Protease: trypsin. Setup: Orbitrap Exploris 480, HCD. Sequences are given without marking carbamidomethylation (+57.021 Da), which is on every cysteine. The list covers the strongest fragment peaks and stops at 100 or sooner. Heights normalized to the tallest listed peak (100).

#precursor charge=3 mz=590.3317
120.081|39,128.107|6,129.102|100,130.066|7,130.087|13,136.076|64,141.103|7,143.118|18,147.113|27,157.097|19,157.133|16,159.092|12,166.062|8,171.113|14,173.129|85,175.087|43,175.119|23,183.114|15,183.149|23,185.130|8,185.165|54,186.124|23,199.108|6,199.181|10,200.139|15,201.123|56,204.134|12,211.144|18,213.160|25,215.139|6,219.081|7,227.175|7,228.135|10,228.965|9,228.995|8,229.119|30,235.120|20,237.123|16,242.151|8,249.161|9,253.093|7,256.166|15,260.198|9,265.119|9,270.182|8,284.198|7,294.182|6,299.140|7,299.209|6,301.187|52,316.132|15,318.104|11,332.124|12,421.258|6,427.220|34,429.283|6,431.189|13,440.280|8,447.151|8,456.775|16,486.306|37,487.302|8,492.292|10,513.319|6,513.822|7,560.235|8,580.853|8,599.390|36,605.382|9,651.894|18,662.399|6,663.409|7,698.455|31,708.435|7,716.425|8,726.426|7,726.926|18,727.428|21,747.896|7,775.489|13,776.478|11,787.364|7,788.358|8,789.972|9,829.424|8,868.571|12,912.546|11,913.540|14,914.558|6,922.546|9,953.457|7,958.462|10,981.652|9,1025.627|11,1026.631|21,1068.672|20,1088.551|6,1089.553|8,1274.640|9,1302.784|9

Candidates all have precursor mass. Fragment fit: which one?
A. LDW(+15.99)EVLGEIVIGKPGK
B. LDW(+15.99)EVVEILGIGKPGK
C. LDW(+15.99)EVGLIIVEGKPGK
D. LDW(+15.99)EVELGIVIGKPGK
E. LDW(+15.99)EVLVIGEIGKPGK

D: LDW(+15.99)EVELGIVIGKPGK. Ion matches (b and y): 13 for A, 10 for B, 10 for C, 15 for D and 10 for E.

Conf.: 0.90
Labelled peaks: [(147.113, "y1"), (204.134, "y2"), (301.187, "y3"), (429.283, "y4"), (486.306, "y5"), (599.390, "y6"), (698.455, "y7"), (868.571, "y9"), (981.652, "y10"), (605.382, "y12^2+"), (229.119, "b2"), (431.189, "b3"), (560.235, "b4"), (788.358, "b6"), (958.462, "b8"), (129.102, "y1-H2O"), (130.087, "y1-NH3"), (186.124, "y2-H2O"), (201.123, "a2"), (270.182, "GIV internal"), (284.198, "LGI internal"), (299.209, "IGK internal"), (447.151, "DW(+15.99)E internal"), (159.092, "W immonium")]